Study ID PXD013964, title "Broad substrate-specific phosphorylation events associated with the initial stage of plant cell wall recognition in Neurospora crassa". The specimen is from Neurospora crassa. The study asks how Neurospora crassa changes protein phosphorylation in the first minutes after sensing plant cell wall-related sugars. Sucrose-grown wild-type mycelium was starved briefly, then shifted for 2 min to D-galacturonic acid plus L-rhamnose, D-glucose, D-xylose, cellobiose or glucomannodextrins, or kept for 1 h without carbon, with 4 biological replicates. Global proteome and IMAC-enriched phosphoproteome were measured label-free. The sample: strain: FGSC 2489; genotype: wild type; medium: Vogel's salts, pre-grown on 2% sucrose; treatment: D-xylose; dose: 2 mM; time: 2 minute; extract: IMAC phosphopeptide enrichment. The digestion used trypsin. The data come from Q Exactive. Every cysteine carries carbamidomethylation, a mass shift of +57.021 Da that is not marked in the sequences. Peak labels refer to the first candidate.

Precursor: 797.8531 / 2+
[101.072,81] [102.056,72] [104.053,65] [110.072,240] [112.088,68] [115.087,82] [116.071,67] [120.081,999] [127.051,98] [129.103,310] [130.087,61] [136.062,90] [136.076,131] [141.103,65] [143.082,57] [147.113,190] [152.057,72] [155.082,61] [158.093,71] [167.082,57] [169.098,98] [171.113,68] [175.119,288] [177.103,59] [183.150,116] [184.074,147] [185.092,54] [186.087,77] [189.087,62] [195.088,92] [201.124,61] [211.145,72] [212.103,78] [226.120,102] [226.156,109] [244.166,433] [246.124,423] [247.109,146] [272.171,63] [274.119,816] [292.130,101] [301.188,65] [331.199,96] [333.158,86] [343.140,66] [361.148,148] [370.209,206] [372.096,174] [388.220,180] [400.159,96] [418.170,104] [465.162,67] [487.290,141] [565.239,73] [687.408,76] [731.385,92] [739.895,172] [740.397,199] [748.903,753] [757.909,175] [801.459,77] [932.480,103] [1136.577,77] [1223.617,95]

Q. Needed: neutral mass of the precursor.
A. The expression (m/z − 1.00728) × 2 evaluates to 1593.692 Da.

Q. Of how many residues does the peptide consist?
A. 15 residues long.

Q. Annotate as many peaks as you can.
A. {"y1": 147.113, "y2": 244.166, "y3": 331.199, "y4": 388.220, "y5": 487.290, "y7": 687.408, "y8": 801.459, "y9": 932.480, "y11": 1136.577, "y12": 1223.617, "b3": 372.096, "y1-H2O": 129.103, "y1-NH3": 130.087, "y2-H2O": 226.156, "y4-H2O": 370.209, "b2-H3PO4": 127.051, "b3-H3PO4": 274.119, "b4-H3PO4": 361.148, "b5-H3PO4": 418.170, "b6-H3PO4": 565.239, "internal-SP-H2O": 167.082, "internal-SP": 185.092, "internal-SL": 201.124, "internal-GFS": 292.130, "imm M": 104.053, "imm F": 120.081}

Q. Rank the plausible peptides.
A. S(+79.97)GFSGFMNSLVGSPK (secure)

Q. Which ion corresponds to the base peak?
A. It is imm F at m/z 120.081: the immonium ion of phenylalanine.